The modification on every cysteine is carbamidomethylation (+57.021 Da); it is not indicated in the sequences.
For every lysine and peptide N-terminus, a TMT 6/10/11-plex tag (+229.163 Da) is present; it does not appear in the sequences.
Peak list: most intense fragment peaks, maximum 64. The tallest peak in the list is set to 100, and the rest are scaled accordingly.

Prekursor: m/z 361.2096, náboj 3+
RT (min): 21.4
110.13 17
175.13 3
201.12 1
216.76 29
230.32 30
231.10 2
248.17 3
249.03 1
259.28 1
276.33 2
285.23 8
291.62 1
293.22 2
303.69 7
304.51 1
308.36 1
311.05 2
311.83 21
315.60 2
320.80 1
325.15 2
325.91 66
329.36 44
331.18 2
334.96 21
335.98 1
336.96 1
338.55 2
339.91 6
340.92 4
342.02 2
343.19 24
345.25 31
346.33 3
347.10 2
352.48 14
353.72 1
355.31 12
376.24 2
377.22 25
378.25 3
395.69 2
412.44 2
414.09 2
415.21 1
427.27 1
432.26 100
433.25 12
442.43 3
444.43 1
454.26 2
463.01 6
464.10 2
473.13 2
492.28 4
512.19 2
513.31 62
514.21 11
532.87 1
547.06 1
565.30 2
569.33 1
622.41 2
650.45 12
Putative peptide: VLAHPCR
Confidence: very strong
Modifications: only the fixed ones
Chemical formula: C44[13C]4H81N14[15N]O11S
Mass error: +0.4 ppm
Intensity explained: 66%
Bonds covered: 6 of 6
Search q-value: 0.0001
Taxon: Mus musculus
Neutral mass: 1080.607 Da
Annotated peaks: {"175.13": "y1 +R", "334.96": "y2 +C", "432.26": "y3 +P", "216.76": "y3++", "285.23": "y4++ +H", "377.22": "y6++ +LA", "329.36": "b1 +V", "442.43": "b2 +L", "513.31": "b3 +A", "650.45": "b4 +H", "325.91": "b4++", "355.31": "prec-H2O+++", "110.13": "imm H", "433.25": "y3 M+1", "514.21": "b3 M+1"}

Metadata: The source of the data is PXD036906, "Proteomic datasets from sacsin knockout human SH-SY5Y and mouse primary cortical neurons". This sample is of Mus musculus origin. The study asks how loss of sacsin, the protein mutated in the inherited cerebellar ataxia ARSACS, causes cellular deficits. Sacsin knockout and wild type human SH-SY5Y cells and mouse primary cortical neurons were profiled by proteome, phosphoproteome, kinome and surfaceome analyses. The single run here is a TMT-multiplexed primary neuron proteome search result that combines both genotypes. Proteolytic enzyme: trypsin. The experiment used CID for fragmentation. Fragments were measured at unit resolution, so match them within 0.5 m/z.